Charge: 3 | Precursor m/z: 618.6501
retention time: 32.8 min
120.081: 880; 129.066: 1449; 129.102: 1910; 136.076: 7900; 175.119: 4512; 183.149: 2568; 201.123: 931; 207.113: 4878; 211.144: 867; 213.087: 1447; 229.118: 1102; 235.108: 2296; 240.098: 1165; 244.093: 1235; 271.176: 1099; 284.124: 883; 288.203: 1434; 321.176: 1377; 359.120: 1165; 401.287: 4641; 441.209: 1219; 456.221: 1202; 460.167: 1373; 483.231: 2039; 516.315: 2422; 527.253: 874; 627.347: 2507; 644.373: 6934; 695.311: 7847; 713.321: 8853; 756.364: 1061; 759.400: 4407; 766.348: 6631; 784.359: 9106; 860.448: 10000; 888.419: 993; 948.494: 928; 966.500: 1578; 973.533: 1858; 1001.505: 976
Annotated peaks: 175.119 [y1]; 288.203 [y2]; 401.287 [y3]; 516.315 [y4]; 644.373 [y5]; 759.400 [y6]; 860.448 [y7]; 973.533 [y8]; 713.321 [b6]; 784.359 [b7]; 441.209 [b8^2]; 271.176 [y2-NH3]; 627.347 [y5-NH3]; 240.098 [b2-H2O]; 483.231 [b4-H2O]; 695.311 [b6-H2O]; 766.348 [b7-H2O]; 756.364 [a7]; 183.149 [int(PI-CO)]; 201.123 [int(DI-CO)]; 211.144 [int(PI)]; 213.087 [int(PD)]; 229.118 [int(DI)]; 244.093 [int(DQ)]; 284.124 [int(PDA)]; 359.120 [int(DQD)]; 456.221 [int(SRPD)]; 460.167 [int(TDQD)]
Top candidate: EQSRPDAPITDQDILR
Posterior probability: 0.99
Other candidates: -
Molecular formula: C77H128N24O29
Mass error: +0.3 ppm
Matched intensity: 78%
Bond coverage: 10 of 15
Order not shown by the fragments: E1-D6

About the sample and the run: Sample conditions: run type: standard. The experiment used HCD for fragmentation. Material: synthetic peptides.